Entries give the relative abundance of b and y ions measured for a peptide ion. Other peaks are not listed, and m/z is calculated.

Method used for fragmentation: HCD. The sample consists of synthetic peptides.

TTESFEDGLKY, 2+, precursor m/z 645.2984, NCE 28
(182.081; 12) y1;(203.103; 51) b2;(310.176; 28) y2;(332.145; 5) b3;(419.177; 4) b4;(423.260; 3) y3
(480.282; 15) y4;(544.251; 2) y9²⁺;(594.775; 4) y10²⁺;(595.309; 15) y5;(724.351; 19) y6;(867.337; 2) b8
(871.420; 26) y7;(958.452; 70) y8;(980.421; 4) b9;(1087.494; 100) y9;(1188.542; 10) y10

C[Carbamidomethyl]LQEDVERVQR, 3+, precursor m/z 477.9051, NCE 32
(175.119; 8) y1;(274.122; 7) b2;(279.677; 5) y4²⁺;(303.178; 2) y2;(344.198; 3) y5²⁺;(393.733; 27) y6²⁺
(402.181; 2) b3;(402.246; 3) y3;(451.246; 16) y7²⁺;(515.767; 34) y8²⁺;(558.347; 1) y4;(579.797; 100) y9²⁺
(636.339; 25) y10²⁺

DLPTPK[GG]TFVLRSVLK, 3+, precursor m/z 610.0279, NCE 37
(147.113; 11) y1;(229.118; 6) b2;(260.197; 7) y2;(326.171; 1) b3;(446.297; 2) y4;(531.837; 2) y9²⁺
(602.398; 3) y5;(652.906; 8) y10²⁺;(701.432; 100) y11²⁺;(715.482; 8) y6;(751.956; 14) y12²⁺;(800.483; 11) y13²⁺
(814.551; 5) y7;(961.619; 9) y8;(1062.667; 20) y9;(1304.805; 4) y10;(1401.858; 6) y11

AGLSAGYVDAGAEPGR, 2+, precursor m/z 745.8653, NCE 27
(129.066; 2) b2;(175.119; 3) y1;(232.140; 2) y2;(242.150; 19) b3;(329.193; 95) y3;(400.219; 18) b5
(457.241; 10) b6;(458.236; 22) y4;(517.749; 1) y10²⁺;(529.273; 10) y5;(586.294; 44) y6;(620.304; 16) b7
(625.294; 10) y13²⁺;(657.331; 44) y7;(681.836; 4) y14²⁺;(710.347; 1) y15²⁺;(719.372; 10) b8;(772.358; 91) y8
(834.399; 6) b9;(871.427; 86) y9;(905.436; 3) b10;(962.458; 2) b11;(1033.495; 2) b12;(1034.490; 37) y10
(1091.512; 100) y11;(1162.549; 42) y12;(1249.581; 22) y13

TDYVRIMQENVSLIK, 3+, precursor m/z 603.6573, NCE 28
(147.113; 6) y1;(217.082; 28) b2;(260.197; 6) y2;(318.161; 2) b5²⁺;(373.281; 2) y3;(374.703; 2) b6²⁺
(380.145; 4) b3;(460.313; 9) y4;(559.381; 4) y5;(625.795; 1) b10²⁺;(635.315; 4) b5;(665.879; 12) y11²⁺
(673.424; 9) y6;(715.413; 26) y12²⁺;(748.399; 7) b6;(796.945; 100) y13²⁺;(802.467; 11) y7;(854.459; 31) y14²⁺
(879.439; 5) b7;(930.525; 7) y8;(1007.498; 3) b8